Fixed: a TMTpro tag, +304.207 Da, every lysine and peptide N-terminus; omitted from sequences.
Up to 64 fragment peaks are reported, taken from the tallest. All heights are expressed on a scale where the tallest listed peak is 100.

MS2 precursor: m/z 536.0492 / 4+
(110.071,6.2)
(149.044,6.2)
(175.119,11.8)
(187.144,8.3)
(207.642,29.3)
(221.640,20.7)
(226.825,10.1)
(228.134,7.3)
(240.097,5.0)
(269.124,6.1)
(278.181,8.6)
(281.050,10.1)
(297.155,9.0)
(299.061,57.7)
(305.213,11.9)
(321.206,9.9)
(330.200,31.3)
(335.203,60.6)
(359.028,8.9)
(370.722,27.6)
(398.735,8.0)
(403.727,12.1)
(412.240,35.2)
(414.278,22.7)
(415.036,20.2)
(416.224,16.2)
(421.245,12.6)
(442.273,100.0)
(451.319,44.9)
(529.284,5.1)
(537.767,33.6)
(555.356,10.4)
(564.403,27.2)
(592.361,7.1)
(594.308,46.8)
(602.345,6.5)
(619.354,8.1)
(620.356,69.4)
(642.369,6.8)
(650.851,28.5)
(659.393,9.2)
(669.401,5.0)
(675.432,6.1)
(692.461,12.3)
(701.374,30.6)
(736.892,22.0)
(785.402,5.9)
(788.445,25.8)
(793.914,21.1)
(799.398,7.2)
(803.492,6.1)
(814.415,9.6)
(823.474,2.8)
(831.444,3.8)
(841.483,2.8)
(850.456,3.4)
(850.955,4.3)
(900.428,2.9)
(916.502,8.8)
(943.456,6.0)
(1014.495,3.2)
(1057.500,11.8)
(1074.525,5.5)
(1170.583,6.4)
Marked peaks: 175.12: y(1) +R, 659.39: y(5), 330.20: y(5)^2, 831.44: y(7) +GD, 416.22: y(7)^2, 1074.53: y(9) +NE, 537.77: y(9)^2, 594.31: y(10)^2 +I, 650.85: y(11)^2 +I, 701.37: y(12)^2 +T, 736.89: y(13)^2 +A, 793.91: y(14)^2 +N, 850.46: y(15)^2 +L, 442.27: b(1) +H, 221.64: b(1)^2, 555.36: b(2) +L, 278.18: b(2)^2, 669.40: b(3) +N, 335.20: b(3)^2, 370.72: b(4)^2 +A, 841.48: b(5) +T, 421.25: b(5)^2, 529.28: y(4)-17, 642.37: y(5)-17, 814.42: y(7)-17, 943.46: y(8)-17, 1057.50: y(9)-17, 1170.58: y(10)-17, 785.40: y(14)-17^2, 823.47: b(5)-18, 412.24: b(5)-18^2, 414.28: a(1), 228.13: internal-LN, 110.07: immonium H, 305.21: whole tag, 850.96: y(15)^2 iso1
Sequence: HLNATIINEGDINTRR
Est. probability: 99%
Molecular formula: C84[13C]7H154N28[15N]2O29
Precursor mass error: +0.2 ppm
Bond coverage: 10 of 15
Neutral mass: 2140.168 Da
Order not fixed by the main ion series: N8-E9, G10-D11, I12-R15

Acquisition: Digestion of the proteins employed trypsin. Recorded on Orbitrap Fusion Lumos.